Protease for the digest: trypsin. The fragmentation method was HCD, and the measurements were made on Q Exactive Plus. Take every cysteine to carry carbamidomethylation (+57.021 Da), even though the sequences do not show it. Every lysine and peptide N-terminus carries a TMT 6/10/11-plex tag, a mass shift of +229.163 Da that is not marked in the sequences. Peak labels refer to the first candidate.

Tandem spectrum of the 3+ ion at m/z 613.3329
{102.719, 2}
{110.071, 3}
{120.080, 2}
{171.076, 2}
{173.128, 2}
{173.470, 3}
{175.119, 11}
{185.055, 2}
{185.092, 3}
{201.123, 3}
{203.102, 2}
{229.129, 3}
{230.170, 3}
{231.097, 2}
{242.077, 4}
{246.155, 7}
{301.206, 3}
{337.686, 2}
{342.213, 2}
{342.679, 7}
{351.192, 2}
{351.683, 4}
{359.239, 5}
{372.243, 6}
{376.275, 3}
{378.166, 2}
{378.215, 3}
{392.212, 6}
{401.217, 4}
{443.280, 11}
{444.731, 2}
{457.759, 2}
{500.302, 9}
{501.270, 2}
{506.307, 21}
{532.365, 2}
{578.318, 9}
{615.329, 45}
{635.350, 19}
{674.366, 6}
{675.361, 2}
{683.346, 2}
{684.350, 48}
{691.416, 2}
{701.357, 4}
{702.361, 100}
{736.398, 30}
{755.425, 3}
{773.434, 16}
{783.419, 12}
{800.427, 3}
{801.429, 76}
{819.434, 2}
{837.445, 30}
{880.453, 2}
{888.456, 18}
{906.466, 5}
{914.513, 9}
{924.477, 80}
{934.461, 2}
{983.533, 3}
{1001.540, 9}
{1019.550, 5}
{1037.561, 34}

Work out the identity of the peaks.
| m/z | ion |
|---|---|
| 175.12 | y1 |
| 246.16 | y2 |
| 359.24 | y3 |
| 506.31 | y4 |
| 635.35 | y5 |
| 736.40 | y6 |
| 837.45 | y7 |
| 924.48 | y8 |
| 1037.56 | y9 |
| 301.21 | b1 |
| 372.24 | b2 |
| 443.28 | b3 |
| 500.30 | b4 |
| 615.33 | b5 |
| 702.36 | b6 |
| 801.43 | b7 |
| 914.51 | b8 |
| 1001.54 | b9 |
| 229.13 | y2-NH3 |
| 342.21 | y3-NH3 |
| 819.43 | y7-H2O |
| 906.47 | y8-H2O |
| 1019.55 | y9-H2O |
| 684.35 | b6-H2O |
| 783.42 | b7-H2O |
| 983.53 | b9-H2O |
| 674.37 | a6 |
| 773.43 | a7 |
| 173.13 | internal LS-CO |
| 185.09 | internal TT-H2O |
| 201.12 | internal LS |
| 203.10 | internal TT |
| 231.10 | internal TE |
| 378.17 | internal TEF |
| 120.08 | F immonium |
| 230.17 | intact tag |

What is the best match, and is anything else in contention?
- AAAGDSVLSTTEFLAR - confident